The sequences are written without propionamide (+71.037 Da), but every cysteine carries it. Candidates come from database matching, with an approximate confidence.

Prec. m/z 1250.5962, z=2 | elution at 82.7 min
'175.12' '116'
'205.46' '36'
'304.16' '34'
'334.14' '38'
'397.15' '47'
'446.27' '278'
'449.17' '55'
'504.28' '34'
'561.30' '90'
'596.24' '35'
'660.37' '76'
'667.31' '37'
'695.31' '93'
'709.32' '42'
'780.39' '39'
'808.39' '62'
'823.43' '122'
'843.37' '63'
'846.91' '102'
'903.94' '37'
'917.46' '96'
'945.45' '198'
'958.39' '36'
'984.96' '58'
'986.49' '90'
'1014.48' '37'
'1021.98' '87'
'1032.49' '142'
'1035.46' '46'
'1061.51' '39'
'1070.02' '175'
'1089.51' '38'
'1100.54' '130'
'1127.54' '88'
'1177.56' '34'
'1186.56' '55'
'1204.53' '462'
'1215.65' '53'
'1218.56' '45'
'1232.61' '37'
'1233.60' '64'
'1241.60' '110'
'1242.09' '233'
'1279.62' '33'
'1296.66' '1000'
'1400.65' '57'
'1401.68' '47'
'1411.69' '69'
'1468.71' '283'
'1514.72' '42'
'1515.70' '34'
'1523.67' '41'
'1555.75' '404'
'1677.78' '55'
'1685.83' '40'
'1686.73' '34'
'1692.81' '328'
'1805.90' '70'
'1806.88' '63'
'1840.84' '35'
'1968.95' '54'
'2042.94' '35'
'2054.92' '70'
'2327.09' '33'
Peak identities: 175.12 -> y1, 334.14 -> int GLM(diox), 397.15 -> int HSGD, 446.27 -> y4, 449.17 -> int DGLM(diox), 561.30 -> y5, 660.37 -> y6, 667.31 -> a6, 695.31 -> b6, 780.39 -> a7, 808.39 -> b7, 823.43 -> y7, 846.91 -> y15^2, 917.46 -> a8, 945.45 -> b8, 984.96 -> y17^2, 986.49 -> y8, 1014.48 -> b9-H2O, 1032.49 -> b9, 1061.51 -> y19-NH3^2, 1070.02 -> y19^2, 1089.51 -> b10, 1100.54 -> y9, 1127.54 -> y20^2, 1204.53 -> b11, 1241.60 -> parent-H2O^2, 1242.09 -> parent-NH3^2, 1279.62 -> y11-NH3, 1296.66 -> y11, 1400.65 -> b13, 1411.69 -> y12, 1468.71 -> y13, 1514.72 -> b14, 1555.75 -> y14, 1677.78 -> b15, 1692.81 -> y15, 1805.90 -> y16, 1840.84 -> b16, 2054.92 -> b18
Likeliest peptide: FVDGLM(diox)IHSGDPVNYYVDTAVR (confidence 0.90)
Modifications: dioxidation on M6
Chemical formula: C111H166N28O36S
Monoisotopic mass: 2499.1740 Da
Mass error: +1.5 ppm
Explained intensity: 83%
Neutral mass: 2499.178 Da
Order taken from the database: F1-V2, G4-L5, P12-V13, T19-V21

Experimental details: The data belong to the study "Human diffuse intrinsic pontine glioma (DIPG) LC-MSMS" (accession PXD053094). organism=Homo sapiens. The study examines how H3.3K27M oncohistones drive CREB5/ID1 expression to sustain stem-like states in diffuse intrinsic pontine glioma cells, and how CREB5 cooperates with BRG1. Flag-tag immunoprecipitation coupled with mass spectrometry was used to identify interaction partners of a Flag-tagged bait, compared with an empty-vector control. Recorded for this sample: material: anti-Flag immunoprecipitate from whole-cell lysate; extract: Flag affinity pull-down, SDS-PAGE gel bands. Proteins were cut into peptides with trypsin. The mass spectrometer used was Q Exactive HF, with HCD as the fragmentation method.